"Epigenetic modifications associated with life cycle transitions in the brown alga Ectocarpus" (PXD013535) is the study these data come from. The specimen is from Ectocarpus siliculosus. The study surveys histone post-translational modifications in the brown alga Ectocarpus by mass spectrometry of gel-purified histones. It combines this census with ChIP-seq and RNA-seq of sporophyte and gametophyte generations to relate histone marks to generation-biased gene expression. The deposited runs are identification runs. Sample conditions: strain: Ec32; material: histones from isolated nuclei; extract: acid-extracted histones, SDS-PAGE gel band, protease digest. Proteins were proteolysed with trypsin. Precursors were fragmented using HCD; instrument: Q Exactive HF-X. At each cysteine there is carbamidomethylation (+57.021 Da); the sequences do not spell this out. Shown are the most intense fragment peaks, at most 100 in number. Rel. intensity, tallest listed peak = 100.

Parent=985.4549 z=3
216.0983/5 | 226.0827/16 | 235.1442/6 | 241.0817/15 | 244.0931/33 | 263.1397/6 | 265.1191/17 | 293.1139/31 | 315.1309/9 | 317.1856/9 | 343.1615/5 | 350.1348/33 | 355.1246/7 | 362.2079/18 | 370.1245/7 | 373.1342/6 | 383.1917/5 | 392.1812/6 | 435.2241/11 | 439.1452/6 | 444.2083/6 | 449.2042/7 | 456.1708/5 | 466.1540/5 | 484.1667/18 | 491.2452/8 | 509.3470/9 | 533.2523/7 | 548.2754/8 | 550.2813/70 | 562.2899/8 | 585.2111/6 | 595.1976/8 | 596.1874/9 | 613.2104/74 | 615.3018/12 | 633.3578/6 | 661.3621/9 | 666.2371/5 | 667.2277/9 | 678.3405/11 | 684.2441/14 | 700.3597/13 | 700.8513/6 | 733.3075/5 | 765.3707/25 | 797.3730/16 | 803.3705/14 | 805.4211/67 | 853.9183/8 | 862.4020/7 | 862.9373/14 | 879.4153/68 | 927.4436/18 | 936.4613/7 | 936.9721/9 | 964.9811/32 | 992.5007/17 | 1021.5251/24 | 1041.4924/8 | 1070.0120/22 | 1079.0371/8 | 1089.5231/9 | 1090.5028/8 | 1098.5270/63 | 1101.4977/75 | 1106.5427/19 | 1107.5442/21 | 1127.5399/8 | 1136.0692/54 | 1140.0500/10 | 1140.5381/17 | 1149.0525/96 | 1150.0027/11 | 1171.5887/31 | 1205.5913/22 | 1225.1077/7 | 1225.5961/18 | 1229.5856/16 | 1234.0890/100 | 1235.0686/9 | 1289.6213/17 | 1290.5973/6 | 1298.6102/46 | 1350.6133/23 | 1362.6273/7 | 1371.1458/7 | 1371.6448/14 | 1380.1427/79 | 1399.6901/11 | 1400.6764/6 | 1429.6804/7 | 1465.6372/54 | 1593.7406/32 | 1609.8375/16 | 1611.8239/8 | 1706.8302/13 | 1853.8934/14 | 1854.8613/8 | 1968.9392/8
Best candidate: (pyro)-QEENEAGGDLGFDPLGLKPSNPESWER (high, 99%)
Modifications: cyclisation to pyroglutamate on the N-terminus
Molecular formula: C128H188N34O47
Theoretical neutral mass: 2953.3366 Da
Matched intensity: 39%
Cleavages seen: 16 of 26
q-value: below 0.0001
Taxon: Ectocarpus siliculosus
Measured neutral mass: 2953.343 Da
Residues whose order the peaks leave open: Q1-E2, P14-L15, G16-L17, P19-N21, P22-R27
Assignments: 803.37 is y6, 1101.50 is y9, 1229.59 is y10, 615.30 is y10²⁺, 1399.69 is y12, 700.36 is y12²⁺, 1609.84 is y14, 805.42 is y14²⁺, 862.94 is y15²⁺, 936.46 is y16²⁺, 964.98 is y17²⁺, 1021.53 is y18²⁺, 1079.04 is y19²⁺, 1107.54 is y20²⁺, 1136.07 is y21²⁺, 1171.59 is y22²⁺, 241.08 is b2, 370.12 is b3, 484.17 is b4, 613.21 is b5, 684.24 is b6, 927.44 is b18²⁺, 1706.83 is y15-H2O, 853.92 is y15-H2O²⁺, 1853.89 is y16-H2O, 1098.53 is y20-H2O²⁺, 1127.54 is y21-NH3²⁺, 466.15 is b4-H2O, 595.20 is b5-H2O, 596.19 is b5-NH3, 666.24 is b6-H2O, 667.23 is b6-NH3, 456.17 is a4, 315.13 is internal-NEA, 343.16 is internal-GGDL, 355.12 is internal-EEN-H2O, 373.13 is internal-EEN, 383.19 is internal-DPLG, 509.35 is internal-PLGLK